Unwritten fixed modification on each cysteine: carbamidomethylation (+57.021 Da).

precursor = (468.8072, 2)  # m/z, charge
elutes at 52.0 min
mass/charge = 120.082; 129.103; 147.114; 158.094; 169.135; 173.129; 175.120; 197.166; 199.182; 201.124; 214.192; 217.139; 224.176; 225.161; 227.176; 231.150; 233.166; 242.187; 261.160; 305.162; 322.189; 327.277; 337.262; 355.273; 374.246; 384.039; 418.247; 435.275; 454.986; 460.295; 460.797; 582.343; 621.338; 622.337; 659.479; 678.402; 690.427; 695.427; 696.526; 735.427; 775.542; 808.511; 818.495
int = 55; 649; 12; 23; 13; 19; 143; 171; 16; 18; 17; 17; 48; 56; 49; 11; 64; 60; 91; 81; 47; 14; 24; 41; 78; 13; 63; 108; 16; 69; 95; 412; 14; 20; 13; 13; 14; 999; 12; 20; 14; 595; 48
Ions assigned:
imm. F 120.08
y1-NH3 158.09
y1 175.12
internal-LL-CO 199.18
a2 214.19
b2-H2O 224.18
b2-NH3 225.16
internal-LL 227.18
internal-LF-CO 233.17
b2 242.19
internal-LF 261.16
y2-NH3 305.16
y2 322.19
a3 327.28
b3-H2O 337.26
b3 355.27
internal-LLF 374.25
y3-NH3 418.25
y3 435.28
prec-NH3++ 460.30
y4 582.34
y5-NH3 678.40
y5 695.43
y6 808.51
Ranking:
1) KLLFLFR [near certain]
Mods: none; Chemical formula: C48H77N11O8; Intensity explained: 73%; Backbone bonds with an ion: 6 of 6; Protein: Ubiquitin-protein ligase E3B (UBE3B, Q7Z3V4); Residues: 82-88; Observed mass: 935.600 Da; Residues the ladder does not order: none

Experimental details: The origin of the sample is Homo sapiens. Cleaved with trypsin. MS2 fragmentation method: HCD.